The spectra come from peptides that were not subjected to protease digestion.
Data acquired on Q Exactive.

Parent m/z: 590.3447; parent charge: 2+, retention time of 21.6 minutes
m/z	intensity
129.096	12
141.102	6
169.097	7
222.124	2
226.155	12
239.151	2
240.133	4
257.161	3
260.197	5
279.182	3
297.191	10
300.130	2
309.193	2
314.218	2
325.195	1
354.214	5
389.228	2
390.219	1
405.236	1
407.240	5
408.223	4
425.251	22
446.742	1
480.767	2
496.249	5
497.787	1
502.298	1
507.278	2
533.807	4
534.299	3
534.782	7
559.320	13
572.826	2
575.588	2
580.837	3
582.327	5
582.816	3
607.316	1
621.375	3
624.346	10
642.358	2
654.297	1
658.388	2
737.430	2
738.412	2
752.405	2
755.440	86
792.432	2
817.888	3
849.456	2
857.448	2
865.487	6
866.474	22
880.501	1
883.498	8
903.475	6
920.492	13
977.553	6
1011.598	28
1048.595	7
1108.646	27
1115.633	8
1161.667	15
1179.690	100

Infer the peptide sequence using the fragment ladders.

The precursor at m/z 590.3447 with charge 2+ has a neutral mass of 1178.675 Da.

The y series goes from the C-terminus, and its starting value is water plus a proton (19.018):
y2 260.197: +241.179 = maybe K + L/I; order not shown
y ion 502.298: +242.101 = maybe N + Q; order not shown
y ion 559.320: +57.022 = G
y ion 658.388: +99.068 = V
y ion 755.440: +97.052 = P
y ion 883.498: +128.058 = Q
y ion 1011.598: +128.100 = K
y ion 1108.646: +97.048 = P
Subtract the last y ion from the whole peptide (MH+): 71.04 = A

The b ions, taken from the N-terminus, build up from a proton (1.007):
b2 169.097: +168.090 = maybe A + P; order not shown
b3 297.191: +128.094 = K
b4 425.251: +128.060 = Q
b6 621.375: +196.124 = maybe P + V; order not shown
b ion 792.432: +171.057 = maybe G + N; order not shown
b ion 920.492: +128.060 = Q
b ion 1048.595: +128.103 = K
MH+ minus water minus the last b ion: 113.08 = L/I

The complement of y 502.298 lies 114.04 from b 792.432: a mass that would fit N, or G + G

Result: APKQPVG[114.04 Da]QKL, incomplete where a mass is shown. Mass does not tell L from I, so L stands for either.

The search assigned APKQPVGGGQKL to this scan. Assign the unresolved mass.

114.04 Da is GG, whose residues add up to 114.043.
The peptide's calculated mass is 1178.677 Da.

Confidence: 99%
Fragment matches: 1179.69 precursor, 755.44 y8, 1011.60 y10, 1108.65 y11, 866.47 y9-NH3, 425.25 b4, 559.32 y6, 920.49 b10, 226.16 int PK, 297.19 b3, 883.50 y9, 1048.60 b11, 169.10 b2, 141.10 a2, 903.48 b10-NH3, 354.21 int PKQ, 496.25 int PVGGGQ, 260.20 y2, 407.24 b4-H2O, 408.22 b4-NH3, 621.38 b6, 257.16 int KQ, 279.18 b3-H2O, 738.41 y8-NH3, 300.13 int GGGQ, 792.43 b9, 658.39 y7, 502.30 y5, 497.79 y10-NH3(2+)